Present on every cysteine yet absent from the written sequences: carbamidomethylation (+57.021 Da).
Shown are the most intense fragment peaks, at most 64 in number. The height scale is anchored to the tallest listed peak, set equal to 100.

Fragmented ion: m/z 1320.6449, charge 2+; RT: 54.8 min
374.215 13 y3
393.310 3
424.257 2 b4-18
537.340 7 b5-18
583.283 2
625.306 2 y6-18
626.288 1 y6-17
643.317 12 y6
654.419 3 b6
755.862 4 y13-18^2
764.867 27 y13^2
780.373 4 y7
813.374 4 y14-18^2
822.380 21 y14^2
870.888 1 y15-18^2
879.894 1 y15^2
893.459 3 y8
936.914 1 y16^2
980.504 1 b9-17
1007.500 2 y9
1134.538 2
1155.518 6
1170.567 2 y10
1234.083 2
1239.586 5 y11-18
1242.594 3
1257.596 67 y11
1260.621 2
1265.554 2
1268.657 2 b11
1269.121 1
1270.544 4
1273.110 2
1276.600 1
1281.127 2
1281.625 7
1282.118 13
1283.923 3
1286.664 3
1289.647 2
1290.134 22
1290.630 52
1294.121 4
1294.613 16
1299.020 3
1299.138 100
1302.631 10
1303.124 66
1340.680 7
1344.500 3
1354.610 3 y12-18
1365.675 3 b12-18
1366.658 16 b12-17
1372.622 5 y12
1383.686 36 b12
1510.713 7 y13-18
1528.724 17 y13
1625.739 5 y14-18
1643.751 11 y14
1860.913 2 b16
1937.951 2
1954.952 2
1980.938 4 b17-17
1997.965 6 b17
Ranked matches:
  (carb)-AILTLVNNDDRDSYNLHPGDAQR (65%)

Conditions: Enzyme: trypsin. The instrument was LTQ Orbitrap, and the fragmentation method was CID.